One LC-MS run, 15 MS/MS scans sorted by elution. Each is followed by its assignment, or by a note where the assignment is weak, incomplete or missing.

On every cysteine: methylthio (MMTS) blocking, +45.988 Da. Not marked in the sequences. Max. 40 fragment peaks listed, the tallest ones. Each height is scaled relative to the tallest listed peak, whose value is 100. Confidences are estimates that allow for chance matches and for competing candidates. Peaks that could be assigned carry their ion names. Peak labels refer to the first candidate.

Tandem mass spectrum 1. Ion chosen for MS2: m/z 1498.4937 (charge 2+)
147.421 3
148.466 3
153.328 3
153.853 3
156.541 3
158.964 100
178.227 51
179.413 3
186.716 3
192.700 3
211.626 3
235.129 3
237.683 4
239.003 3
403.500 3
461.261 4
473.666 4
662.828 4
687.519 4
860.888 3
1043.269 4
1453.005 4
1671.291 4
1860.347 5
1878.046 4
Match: none found

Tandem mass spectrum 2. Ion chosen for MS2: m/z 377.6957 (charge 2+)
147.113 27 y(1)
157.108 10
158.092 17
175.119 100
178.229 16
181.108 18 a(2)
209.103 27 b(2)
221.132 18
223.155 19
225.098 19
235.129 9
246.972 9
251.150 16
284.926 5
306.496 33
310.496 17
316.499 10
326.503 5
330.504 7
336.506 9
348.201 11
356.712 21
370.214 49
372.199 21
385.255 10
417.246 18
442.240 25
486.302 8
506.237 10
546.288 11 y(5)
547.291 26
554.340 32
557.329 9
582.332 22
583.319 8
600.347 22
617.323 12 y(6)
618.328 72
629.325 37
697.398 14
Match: HAAEQAK
Certainty: very weak, 35%
Close rivals: none found

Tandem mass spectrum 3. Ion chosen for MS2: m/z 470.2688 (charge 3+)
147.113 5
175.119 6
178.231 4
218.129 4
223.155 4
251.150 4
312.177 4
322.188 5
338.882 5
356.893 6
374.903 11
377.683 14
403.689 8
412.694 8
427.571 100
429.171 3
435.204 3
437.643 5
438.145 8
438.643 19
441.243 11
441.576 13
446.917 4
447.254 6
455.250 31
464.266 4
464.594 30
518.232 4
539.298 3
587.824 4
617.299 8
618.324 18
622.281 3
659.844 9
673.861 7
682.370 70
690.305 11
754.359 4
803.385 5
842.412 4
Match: unidentified

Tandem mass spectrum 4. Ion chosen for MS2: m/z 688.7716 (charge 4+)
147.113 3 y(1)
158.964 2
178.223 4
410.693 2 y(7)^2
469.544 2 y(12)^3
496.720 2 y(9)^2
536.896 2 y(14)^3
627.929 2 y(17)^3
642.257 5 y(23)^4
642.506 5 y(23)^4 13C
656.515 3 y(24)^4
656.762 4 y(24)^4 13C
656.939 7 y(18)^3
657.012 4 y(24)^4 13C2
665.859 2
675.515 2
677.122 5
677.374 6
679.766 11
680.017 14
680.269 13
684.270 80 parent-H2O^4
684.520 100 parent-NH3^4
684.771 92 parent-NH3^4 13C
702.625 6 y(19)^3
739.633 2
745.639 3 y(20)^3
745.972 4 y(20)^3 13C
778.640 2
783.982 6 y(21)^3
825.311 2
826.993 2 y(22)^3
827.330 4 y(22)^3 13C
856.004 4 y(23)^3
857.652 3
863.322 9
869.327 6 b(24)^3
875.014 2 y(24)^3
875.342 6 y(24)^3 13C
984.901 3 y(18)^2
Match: EGSEDEHSGSESDREEGDRDEASDK
Certainty: moderate, 80%
Close rivals: none found

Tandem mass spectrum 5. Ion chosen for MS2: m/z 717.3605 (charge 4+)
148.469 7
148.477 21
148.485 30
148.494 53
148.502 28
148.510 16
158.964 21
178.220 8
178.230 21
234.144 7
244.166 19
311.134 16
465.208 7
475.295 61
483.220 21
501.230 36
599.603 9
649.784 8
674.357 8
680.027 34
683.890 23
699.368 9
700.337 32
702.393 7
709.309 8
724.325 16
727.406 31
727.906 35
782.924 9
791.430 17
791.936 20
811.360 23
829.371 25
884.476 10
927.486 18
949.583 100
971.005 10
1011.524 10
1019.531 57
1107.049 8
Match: none found

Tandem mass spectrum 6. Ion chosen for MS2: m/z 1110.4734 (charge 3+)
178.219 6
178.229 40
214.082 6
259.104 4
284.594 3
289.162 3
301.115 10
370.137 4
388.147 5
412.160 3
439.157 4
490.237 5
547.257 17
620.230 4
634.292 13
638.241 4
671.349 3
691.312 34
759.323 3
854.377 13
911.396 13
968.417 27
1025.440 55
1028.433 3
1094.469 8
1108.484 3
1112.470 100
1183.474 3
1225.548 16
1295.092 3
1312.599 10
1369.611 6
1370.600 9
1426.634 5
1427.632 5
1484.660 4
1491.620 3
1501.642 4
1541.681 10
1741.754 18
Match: unassigned

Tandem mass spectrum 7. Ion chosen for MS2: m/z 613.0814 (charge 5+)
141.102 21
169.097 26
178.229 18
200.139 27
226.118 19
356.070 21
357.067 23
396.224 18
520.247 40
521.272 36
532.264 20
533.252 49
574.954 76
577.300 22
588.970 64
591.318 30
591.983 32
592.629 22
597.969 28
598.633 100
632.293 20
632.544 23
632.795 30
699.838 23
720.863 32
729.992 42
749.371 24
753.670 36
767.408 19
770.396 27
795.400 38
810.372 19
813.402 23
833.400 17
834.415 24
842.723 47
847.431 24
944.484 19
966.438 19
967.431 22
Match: no confident match

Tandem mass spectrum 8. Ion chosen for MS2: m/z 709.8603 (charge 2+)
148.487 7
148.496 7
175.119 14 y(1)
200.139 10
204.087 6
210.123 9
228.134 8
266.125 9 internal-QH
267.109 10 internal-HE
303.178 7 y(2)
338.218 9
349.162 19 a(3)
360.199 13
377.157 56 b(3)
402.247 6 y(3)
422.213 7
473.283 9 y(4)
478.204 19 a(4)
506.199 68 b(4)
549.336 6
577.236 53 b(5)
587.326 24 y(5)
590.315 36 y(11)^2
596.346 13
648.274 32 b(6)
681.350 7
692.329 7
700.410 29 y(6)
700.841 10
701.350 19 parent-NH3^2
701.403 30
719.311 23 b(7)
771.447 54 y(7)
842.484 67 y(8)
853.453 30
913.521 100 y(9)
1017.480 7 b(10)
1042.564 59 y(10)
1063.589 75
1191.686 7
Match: [Gln->pyro-Glu]-QQHEAAALNAVQR
Certainty: very strong, 99%
Close rivals: none found
Another precursor seems to contribute: QVKPLPAPLDGQR (2+, m/z 709.91): 228.134 b(2); 360.199 y(3); 853.453 y(8); 1063.589 y(10); 1191.686 y(11)

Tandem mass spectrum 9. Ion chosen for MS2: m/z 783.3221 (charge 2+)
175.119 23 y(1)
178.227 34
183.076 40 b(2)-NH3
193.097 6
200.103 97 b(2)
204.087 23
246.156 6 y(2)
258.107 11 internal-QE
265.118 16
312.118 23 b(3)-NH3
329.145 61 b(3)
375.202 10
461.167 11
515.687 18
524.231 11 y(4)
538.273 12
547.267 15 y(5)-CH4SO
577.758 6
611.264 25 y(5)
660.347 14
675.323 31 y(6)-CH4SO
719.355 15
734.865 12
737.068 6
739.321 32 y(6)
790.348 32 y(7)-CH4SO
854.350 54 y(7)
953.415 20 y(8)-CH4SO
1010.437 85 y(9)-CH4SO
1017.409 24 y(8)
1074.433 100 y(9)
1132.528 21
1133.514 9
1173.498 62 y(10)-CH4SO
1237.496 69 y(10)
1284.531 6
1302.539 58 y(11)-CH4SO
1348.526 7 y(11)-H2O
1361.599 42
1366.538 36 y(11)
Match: AQEYGYDQSMM[Oxidation]AR
Certainty: weak, 55%
Close rivals: AQEYGYDQSM[Oxidation]MAR [weak, 45%]
The site of the modification is ambiguous.

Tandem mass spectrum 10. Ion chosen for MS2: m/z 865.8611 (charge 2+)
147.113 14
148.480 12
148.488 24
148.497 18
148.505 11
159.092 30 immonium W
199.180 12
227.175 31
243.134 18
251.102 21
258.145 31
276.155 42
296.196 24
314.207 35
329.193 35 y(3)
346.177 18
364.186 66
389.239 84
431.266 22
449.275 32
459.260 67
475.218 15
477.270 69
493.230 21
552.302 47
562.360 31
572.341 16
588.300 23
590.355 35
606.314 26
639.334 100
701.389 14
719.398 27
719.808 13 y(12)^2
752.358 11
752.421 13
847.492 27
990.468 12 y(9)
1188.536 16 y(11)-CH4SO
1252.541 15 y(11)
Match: EYWM[Oxidation]DSEGEMKPGR
Certainty: strong, 90%
Close rivals: none found

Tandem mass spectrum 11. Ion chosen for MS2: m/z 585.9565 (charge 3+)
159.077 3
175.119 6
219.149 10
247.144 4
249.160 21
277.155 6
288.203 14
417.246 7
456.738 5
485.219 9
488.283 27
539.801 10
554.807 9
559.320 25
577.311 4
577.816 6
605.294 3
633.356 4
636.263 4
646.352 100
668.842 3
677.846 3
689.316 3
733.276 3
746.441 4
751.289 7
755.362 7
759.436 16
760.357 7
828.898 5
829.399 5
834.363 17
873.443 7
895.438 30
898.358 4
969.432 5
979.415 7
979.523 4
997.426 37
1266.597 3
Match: unassigned

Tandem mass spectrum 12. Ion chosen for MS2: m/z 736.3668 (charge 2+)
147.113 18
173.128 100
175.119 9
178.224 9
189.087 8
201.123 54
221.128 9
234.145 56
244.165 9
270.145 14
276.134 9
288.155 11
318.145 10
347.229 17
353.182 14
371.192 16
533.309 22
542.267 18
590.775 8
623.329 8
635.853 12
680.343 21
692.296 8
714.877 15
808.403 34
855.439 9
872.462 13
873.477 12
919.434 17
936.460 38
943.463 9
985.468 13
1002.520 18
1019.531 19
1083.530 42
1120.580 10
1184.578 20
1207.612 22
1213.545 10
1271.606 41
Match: no reliable match

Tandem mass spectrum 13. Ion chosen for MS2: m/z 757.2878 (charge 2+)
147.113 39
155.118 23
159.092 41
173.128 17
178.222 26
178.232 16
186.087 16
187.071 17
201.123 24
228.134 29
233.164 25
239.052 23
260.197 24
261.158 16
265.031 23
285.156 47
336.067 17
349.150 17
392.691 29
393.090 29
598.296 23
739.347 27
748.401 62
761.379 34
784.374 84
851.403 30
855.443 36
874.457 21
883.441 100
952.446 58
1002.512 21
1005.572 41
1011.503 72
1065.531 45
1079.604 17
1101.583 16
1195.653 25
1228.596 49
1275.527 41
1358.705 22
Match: no reliable match

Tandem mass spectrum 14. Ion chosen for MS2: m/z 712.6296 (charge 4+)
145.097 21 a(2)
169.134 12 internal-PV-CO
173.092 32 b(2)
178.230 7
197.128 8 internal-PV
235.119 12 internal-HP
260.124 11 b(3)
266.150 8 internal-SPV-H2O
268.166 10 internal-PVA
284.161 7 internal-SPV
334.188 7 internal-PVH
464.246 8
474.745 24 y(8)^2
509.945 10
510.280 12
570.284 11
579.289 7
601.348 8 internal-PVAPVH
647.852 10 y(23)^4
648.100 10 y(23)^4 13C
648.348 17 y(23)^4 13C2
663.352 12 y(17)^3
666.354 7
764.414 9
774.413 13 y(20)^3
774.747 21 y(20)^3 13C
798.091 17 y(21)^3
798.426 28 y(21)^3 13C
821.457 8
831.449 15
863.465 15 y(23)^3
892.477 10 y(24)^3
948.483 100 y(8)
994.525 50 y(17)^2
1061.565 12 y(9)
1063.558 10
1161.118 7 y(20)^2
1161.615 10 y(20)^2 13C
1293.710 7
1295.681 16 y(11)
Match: TASPVAPVHPPIQWAPHLPGLMCLLR
Certainty: strong, 90%
Close rivals: none found

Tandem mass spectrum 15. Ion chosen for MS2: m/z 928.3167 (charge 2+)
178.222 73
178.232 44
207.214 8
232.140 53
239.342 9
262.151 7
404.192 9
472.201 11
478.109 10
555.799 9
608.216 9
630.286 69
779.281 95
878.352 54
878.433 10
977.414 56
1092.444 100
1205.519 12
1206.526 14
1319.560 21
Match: unknown
Several fragments fit a peptide of similar m/z: GVSGSCNIDVVCPEGDGR (2+, m/z 928.37): 232.140 y(2); 404.192 y(4); 630.286 y(6); 779.281 y(7); 878.352 y(8); 977.414 y(9); 1092.444 y(10)

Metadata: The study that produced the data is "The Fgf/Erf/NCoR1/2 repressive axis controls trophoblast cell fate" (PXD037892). The sample was taken from Mus musculus. The study asks how Fgf/Erk signalling inhibition in mouse trophoblast stem cells turns the repressor Erf into a partner of the NCoR1/2 co-repressor complex to drive differentiation. Flag-tagged Erf or Tbl1x was pulled down from nuclear extracts of PD0325901-treated cells and interactors were identified by mass spectrometry. These two runs are Tbl1x-3xFlag pull-downs after PD treatment. Anti-FLAG M2 co-immunoprecipitation from nuclear extracts of Tbl1x-3xFlag trophoblast stem cells; on-bead trypsin/LysC digestion; nano RSLC coupled to Orbitrap Fusion Lumos or Q Exactive HF. Sample details: strain: TSGFP trophoblast stem cell line; material: trophoblast stem cells; genotype: Tbl1x-3xFlag overexpression; treatment: PD0325901; dose: 3 µM; extract: anti-FLAG co-immunoprecipitation of nuclear extract, on-bead digest; method: Orbitrap Fusion Lumos. Protein cleavage by trypsin. The experiment used HCD for fragmentation.